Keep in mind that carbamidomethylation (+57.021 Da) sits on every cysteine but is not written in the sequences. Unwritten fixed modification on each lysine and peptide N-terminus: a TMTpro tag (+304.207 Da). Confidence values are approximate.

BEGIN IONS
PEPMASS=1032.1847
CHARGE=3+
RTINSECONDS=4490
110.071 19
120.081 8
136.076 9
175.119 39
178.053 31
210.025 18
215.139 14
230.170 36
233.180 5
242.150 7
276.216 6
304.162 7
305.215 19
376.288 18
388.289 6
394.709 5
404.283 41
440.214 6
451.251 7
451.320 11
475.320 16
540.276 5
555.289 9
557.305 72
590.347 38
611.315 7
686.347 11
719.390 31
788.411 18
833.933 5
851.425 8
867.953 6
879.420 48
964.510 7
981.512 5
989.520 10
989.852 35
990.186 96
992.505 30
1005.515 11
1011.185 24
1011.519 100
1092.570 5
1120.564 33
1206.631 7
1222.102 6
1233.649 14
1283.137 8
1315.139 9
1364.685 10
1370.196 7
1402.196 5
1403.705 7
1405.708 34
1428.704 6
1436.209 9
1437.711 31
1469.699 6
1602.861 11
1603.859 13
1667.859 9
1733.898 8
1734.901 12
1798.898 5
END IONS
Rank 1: VADECIQIMGGM[Oxidation]GFM[Oxidation]KEPGVER (confidence 45%); alternatively VADECIQIM[Oxidation]GGM[Oxidation]GFMKEPGVER (confidence 30%); alternatively VADECIQIM[Oxidation]GGMGFM[Oxidation]KEPGVER (confidence 25%)
These differ only in where the modification sits.
Protein match: Very long-chain specific acyl-CoA dehydrogenase, mitochondrial (Acadvl, P50544) | Protein positions: 430-451 | Taxon: Mus musculus | Measured neutral mass: 3093.532 Da
Labelled peaks (best match): 557.305 [y5] | 879.420 [b5] | 404.283 [b1] | 175.119 [y1] | 590.347 [b3] | 1120.564 [b7] | 719.390 [b4] | 992.505 [b6] | 305.215 [intact tag] | 376.288 [a1] | 475.320 [b2] | 1233.649 [b8] | 686.347 [y6] | 1364.685 [b9] | 851.425 [a5] | 120.081 [imm F] | 964.510 [a6] | 1403.705 [b10-H2O] | 304.162 [y2] | 540.276 [y5-NH3] | 1092.570 [a7]

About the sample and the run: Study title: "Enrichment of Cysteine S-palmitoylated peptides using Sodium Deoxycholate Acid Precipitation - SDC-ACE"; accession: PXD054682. Organisms in this study: Acyrthosiphon pisum and Mus musculus. Sample details: material: tissue membrane protein fraction (pooled TMT mix of six tissues); tmt channels: kidney, heart, brain, liver, brown adipose tissue, white adipose tissue (2 replicates each), tissue mixture; extract: SDC-ACE enriched de-palmitoylated peptides; method: TMTpro labelling, high pH RP fractionation, Orbitrap Exploris 480, HCD; fraction: high pH fraction 05. For digestion, trypsin was used. How were the ions fragmented? By HCD.